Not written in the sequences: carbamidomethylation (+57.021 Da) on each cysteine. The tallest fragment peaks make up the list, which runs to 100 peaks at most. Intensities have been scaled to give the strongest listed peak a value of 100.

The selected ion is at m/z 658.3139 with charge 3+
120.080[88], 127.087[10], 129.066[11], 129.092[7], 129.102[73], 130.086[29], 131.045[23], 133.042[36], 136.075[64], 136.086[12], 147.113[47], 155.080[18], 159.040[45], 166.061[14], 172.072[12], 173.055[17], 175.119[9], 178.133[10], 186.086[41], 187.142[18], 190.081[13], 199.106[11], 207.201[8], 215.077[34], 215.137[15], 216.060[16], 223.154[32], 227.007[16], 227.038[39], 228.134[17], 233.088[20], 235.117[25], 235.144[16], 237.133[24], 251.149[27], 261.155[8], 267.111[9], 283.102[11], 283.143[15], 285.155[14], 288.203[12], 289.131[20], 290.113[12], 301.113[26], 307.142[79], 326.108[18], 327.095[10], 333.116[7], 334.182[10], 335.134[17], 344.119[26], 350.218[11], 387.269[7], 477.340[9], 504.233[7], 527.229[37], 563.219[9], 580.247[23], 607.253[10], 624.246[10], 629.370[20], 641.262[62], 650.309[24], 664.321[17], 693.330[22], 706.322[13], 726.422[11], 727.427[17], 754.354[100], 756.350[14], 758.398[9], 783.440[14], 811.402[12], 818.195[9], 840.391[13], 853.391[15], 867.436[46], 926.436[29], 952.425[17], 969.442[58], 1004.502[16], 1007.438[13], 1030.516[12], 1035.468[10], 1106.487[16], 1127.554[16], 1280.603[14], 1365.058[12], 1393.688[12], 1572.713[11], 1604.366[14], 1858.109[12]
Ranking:
#1 (carb)-DGQVHLFEHILNGYCK (85%)
#2 none of these (15%)
PTMs: carbamylation on the N-terminus
Mass error: -3.2 ppm
Explained intensity: 62%
Backbone bonds with an ion: 13 of 15
Source protein: WD repeat-containing protein 43 (WDR43, Q15061)
Species: Homo sapiens
Observed mass: 1971.920 Da
Annotated peaks:
y1	147.11
y2	307.14
y4	527.23
y5	641.26
y6	754.35
y7	867.44
y8	1004.50
y10	1280.60
y11	1393.69
b1	159.04
b2	216.06
b3	344.12
b5	580.25
b6	693.33
b7	840.39
b8	969.44
b9	1106.49
y1-H2O	129.10
y1-NH3	130.09
y2-H2O	289.13
y2-NH3	290.11
y5-NH3	624.25
b3-H2O	326.11
b3-NH3	327.10
b5-NH3	563.22
b8-NH3	952.43
a1	131.05
internal NG	172.07
internal GQ	186.09
internal HL-CO	223.15
internal QV	228.13
internal VH	237.13
internal HL	251.15
internal GQV	285.16
internal NGY	335.13
internal VHL	350.22
imm F	120.08
imm C(cam)	133.04
imm Y	136.08

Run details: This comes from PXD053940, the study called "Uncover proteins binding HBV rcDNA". The biological source of the sample is Homo sapiens. Sample conditions: strain: HepG2-NTCP-K7; material: cell extract; time: 5 min; extract: streptavidin bead pull-down, urea elution. Proteolytic enzyme: trypsin. Instrument: Orbitrap Exploris 480 (fragmentation by HCD).